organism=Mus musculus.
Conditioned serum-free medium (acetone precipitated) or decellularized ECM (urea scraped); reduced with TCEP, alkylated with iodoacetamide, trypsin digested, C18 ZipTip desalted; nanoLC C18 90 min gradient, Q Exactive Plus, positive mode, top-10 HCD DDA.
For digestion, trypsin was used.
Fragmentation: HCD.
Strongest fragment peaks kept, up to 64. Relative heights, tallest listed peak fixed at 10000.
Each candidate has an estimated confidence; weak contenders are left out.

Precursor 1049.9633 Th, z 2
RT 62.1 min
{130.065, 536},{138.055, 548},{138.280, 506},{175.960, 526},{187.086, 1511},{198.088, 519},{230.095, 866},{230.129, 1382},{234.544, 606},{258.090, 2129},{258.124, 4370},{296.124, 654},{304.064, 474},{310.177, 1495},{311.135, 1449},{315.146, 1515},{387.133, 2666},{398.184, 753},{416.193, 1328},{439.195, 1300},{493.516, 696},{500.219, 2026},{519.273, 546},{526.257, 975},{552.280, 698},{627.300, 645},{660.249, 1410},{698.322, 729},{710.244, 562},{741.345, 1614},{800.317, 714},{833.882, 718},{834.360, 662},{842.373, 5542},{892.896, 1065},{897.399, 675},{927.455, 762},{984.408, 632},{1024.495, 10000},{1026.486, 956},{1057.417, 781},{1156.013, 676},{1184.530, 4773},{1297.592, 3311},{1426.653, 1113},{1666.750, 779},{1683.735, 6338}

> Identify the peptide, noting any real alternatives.
AWGTPC[+57.0215]ELC[+57.0215]PSVNTSEYK - 99%

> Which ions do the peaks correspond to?
230.095 (int(PC[+57.0215]-CO)); 230.129 (a2); 258.090 (int(PC[+57.0215])); 258.124 (b2); 310.177 (y2); 315.146 (b3); 387.133 (int(PC[+57.0215]E)); 398.184 (b4-H2O); 416.193 (b4); 500.219 (int(PC[+57.0215]EL)); 526.257 (y4); 627.300 (y5); 660.249 (int(PC[+57.0215]ELC[+57.0215])); 741.345 (y6); 842.373 (y14++); 892.896 (y15++); 897.399 (b8-H2O); 927.455 (y8); 1024.495 (y9); 1057.417 (b9-H2O); 1184.530 (y10); 1426.653 (y12); 1683.735 (y14)

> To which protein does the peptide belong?
Fibrillin-1 (Fbn1, Q61554), residues 1571 to 1588.